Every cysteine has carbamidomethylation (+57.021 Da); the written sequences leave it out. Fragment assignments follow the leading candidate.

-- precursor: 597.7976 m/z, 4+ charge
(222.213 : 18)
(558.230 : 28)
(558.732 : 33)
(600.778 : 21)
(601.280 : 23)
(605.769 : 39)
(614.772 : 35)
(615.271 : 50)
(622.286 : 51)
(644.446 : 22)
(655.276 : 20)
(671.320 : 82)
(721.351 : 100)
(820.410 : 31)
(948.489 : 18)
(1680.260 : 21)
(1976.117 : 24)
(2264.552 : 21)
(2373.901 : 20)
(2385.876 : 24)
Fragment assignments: [(622.286, "y(5)"), (721.351, "y(6)"), (820.410, "y(7)"), (948.489, "y(8)"), (558.230, "b(9)(2+)"), (614.772, "b(10)(2+)"), (671.320, "b(11)(2+)"), (655.276, "b(5)-H2O"), (605.769, "b(10)-H2O(2+)"), (558.732, "b(9)(2+) iso1"), (615.271, "b(10)(2+) iso1")]
Best match: M[+15.9949]MHTRPEESLLVQVVSQMEK, low, 60%; or MM[+15.9949]HTRPEESLLVQVVSQMEK, very low, 30%
The site of the modification is ambiguous.
Precursor neutral mass: 2387.161 Da

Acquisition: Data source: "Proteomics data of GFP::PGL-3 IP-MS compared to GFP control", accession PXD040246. Sample from Caenorhabditis elegans. The sample: material: embryos; treatment: heat stress (26 °C); extract: GFP-Trap immunoprecipitation. The enzyme used for digestion was trypsin. Instrument: Orbitrap Exploris 480; fragmentation: HCD.